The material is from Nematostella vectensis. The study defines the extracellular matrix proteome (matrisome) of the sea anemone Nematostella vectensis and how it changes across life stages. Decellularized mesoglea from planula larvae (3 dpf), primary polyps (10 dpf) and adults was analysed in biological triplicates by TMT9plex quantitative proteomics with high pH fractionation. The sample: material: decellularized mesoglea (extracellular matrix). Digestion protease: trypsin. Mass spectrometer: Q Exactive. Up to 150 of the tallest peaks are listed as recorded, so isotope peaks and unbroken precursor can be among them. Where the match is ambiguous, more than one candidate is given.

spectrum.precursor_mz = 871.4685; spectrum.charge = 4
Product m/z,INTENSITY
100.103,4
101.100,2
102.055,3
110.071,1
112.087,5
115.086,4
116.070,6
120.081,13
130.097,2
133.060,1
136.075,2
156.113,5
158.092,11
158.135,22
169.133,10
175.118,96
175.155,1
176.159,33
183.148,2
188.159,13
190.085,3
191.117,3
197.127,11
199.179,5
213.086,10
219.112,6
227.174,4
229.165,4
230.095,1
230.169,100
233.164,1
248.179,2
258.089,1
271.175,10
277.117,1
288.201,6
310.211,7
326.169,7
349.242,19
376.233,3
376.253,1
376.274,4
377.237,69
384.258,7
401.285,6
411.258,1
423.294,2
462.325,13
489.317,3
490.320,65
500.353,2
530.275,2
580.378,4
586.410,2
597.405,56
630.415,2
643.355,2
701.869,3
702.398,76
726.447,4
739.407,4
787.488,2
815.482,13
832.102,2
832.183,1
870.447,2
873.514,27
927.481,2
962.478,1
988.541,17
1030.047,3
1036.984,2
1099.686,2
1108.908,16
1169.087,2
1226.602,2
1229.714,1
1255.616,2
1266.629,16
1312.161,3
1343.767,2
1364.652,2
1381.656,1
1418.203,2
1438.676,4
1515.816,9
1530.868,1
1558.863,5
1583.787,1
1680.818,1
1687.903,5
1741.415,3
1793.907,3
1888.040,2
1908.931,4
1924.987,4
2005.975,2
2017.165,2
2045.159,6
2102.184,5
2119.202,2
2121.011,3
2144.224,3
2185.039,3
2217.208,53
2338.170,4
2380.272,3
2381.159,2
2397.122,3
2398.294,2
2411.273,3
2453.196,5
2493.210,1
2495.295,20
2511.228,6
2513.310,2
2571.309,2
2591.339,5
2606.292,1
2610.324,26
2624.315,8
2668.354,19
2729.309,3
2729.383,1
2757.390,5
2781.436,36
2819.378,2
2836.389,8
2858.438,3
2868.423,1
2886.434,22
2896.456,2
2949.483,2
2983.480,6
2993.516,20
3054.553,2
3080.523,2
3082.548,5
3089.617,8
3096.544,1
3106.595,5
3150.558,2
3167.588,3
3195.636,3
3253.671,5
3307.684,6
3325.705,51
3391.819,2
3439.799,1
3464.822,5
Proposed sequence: [TMT6plex]-FLPDLPC[Carbamidomethyl]K[TMT6plex]EEK[TMT6plex]GDYDDFEPVLLR
Conf.: 99%
Modified residues: a TMT 6/10/11-plex tag on the N-terminus, carbamidomethylation on C7, a TMT 6/10/11-plex tag on K8 and a TMT 6/10/11-plex tag on K11 | Theoretical neutral mass: 3481.8412 Da | Precursor mass error: +1.1 ppm | Cleavages seen: 21 of 22 | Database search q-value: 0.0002 | Organism: Nematostella vectensis | Neutral mass: 3481.845 Da | Order not shown by the fragments: K8-E9
Matched peaks: 102.055 is Imm-E, 112.087 is Imm-R-17, 120.081 is Imm-F, 136.075 is Imm-Y, 158.092 is y1-17, 169.133 is PV-28 internal, 175.118 is y1, 197.127 is PV internal, 199.179 is LL-28 internal, 213.086 is PD internal, 227.174 is LL internal, 230.095 is PC[Carbamidomethyl]-28 internal, 230.169 is intact tag, 258.089 is PC[Carbamidomethyl] internal, 271.175 is y2-17, 277.117 is FE internal, 288.201 is y2, 310.211 is PVL internal, 326.169 is LPD internal, 349.242 is a1, 377.237 is b1, 384.258 is y3-17, 401.285 is y3, 423.294 is PVLL internal, 462.325 is a2, 490.320 is b2, 500.353 is y4, 580.378 is y5-17, 597.405 is y5, 702.398 is b4, 726.447 is y6, 787.488 is a5, 815.482 is b5, 873.514 is y7, 988.541 is y8, 1266.629 is y10, 1381.656 is y11, 1438.676 is y12, 1530.868 is a9, 1558.863 is b9, 1687.903 is b10, 1924.987 is y14, 2017.165 is a11, 2045.159 is b11, 2102.184 is b12, 2217.208 is b13, 2380.272 is b14, 2411.273 is y16, 2495.295 is b15, 2571.309 is y17, 2610.324 is b16, 2668.354 is y18, 2729.383 is a17, 2757.390 is b17, 2781.436 is y19, 2858.438 is a18, 2868.423 is b18-18, 2886.434 is b18, 2896.456 is y20, 2983.480 is b19, 2993.516 is y21, 3054.553 is a20, 3082.548 is b20, 3106.595 is y22, 3195.636 is b21